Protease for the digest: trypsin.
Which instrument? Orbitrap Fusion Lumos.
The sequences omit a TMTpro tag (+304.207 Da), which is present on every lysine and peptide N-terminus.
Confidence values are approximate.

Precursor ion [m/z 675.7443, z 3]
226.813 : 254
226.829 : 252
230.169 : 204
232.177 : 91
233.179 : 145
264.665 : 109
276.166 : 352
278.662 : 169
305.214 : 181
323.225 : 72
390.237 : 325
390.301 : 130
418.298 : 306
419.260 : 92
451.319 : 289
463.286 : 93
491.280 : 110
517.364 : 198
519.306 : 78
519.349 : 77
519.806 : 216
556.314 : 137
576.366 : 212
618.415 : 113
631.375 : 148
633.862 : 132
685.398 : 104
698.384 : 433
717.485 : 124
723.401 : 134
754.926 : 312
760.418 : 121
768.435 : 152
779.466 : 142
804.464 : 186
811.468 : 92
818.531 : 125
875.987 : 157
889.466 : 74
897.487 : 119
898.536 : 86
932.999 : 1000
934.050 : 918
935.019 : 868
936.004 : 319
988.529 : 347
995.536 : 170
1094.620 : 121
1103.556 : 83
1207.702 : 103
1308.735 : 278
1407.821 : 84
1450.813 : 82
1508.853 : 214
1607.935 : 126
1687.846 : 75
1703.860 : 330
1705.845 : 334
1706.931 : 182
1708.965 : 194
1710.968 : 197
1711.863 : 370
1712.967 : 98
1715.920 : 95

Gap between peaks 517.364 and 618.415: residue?
Observed 101.051, residue mass 101.048, matched to threonine (T).

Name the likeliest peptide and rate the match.
IVTVTLVTDKGDR 99%

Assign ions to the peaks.
y4	779.47
y4^2	390.24
y6 +TD	995.54
y7 +V	1094.62
y8 +L	1207.70
y9 +T	1308.74
y10 +V	1407.82
y11 +T	1508.85
y11^2	754.93
y12 +V	1607.94
y12^2	804.46
b1 +I	418.30
b2 +V	517.36
b3 +T	618.42
b4 +V	717.49
b5 +T	818.53
a1	390.30
cleaved tag	305.21
Another precursor seems to contribute: ADKDVEELLETR/3 at m/z 676.05, with y2 276.17, b2 491.28, y5 631.38, y6 760.42, y7 889.47, y8 988.53, y9 1103.56